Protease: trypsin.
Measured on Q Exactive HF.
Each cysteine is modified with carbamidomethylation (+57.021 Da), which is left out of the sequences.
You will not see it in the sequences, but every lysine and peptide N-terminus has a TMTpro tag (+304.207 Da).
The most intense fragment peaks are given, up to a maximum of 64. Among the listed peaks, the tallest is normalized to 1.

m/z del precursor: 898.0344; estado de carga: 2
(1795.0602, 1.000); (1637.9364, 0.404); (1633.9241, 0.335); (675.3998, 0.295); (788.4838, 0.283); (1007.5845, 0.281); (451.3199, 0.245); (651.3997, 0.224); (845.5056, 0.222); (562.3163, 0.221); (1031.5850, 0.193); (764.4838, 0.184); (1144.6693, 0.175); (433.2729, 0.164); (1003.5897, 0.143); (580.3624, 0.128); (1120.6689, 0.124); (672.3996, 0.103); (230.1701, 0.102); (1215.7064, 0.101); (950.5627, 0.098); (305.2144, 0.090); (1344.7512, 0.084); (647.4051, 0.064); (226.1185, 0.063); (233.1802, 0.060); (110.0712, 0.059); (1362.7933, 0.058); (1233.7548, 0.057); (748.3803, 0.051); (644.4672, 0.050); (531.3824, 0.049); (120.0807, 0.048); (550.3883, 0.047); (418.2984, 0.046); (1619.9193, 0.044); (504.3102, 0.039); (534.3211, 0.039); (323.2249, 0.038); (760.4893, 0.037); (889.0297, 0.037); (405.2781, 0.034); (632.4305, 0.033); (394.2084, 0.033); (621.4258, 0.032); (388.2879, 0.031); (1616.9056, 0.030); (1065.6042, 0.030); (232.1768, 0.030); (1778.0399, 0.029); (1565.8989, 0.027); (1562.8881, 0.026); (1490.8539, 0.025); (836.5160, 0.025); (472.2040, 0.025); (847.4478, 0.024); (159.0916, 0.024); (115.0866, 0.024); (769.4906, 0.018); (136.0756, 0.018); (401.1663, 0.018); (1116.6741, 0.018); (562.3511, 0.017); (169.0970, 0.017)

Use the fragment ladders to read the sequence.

For precursor m/z 898.0344 and charge 2+: neutral mass 1794.054 Da.

Beginning at water plus a proton (19.018), read the y ions from the C-terminus:
y1 451.3199: +432.3021 = K(+304.21)
y2 580.3624: +129.0425 = E
y3 651.3997: +71.0373 = A
y4 764.4838: +113.0841 = L/I
y5 950.5627: +186.0789 = W
y6 1007.5845: +57.0218 = G
y7 1120.6689: +113.0844 = L/I
y8 1233.7548: +113.0859 = L/I
y9 1362.7933: +129.0385 = E
Last y ion to whole peptide (MH+): 432.27 = Q with the terminal +304.21

b series, read from the N-terminus, starting from a proton (1.007):
b1 433.2729: +432.2656 = Q with the terminal +304.21
b2 562.3163: +129.0434 = E
b3 675.3998: +113.0835 = L/I
b4 788.4838: +113.0840 = L/I
b5 845.5056: +57.0218 = G
b6 1031.5850: +186.0794 = W
b7 1144.6693: +113.0843 = L/I
b8 1215.7064: +71.0371 = A
b9 1344.7512: +129.0448 = E
Whole peptide (MH+, less water) minus the last b ion: 432.30 = K(+304.21)

The peptide matched here is QELLGWLAEK; its mass is calculated as 1794.054 Da. These steps cannot tell L from I.

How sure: 99%
Ions assigned:
- 159.0916: imm(W)
- 305.2144: whole tag
- 405.2781: a1
- 433.2729: b1
- 451.3199: y1
- 534.3211: a2
- 562.3163: b2
- 562.3511: y2-H2O
- 580.3624: y2
- 647.4051: a3
- 651.3997: y3
- 675.3998: b3
- 760.4893: a4
- 764.4838: y4
- 788.4838: b4
- 845.5056: b5
- 889.0297: precursor-H2O 2+
- 950.5627: y5
- 1003.5897: a6
- 1007.5845: y6
- 1031.5850: b6
- 1116.6741: a7
- 1120.6689: y7
- 1144.6693: b7
- 1215.7064: b8
- 1233.7548: y8
- 1344.7512: b9
- 1362.7933: y9
- 1795.0602: precursor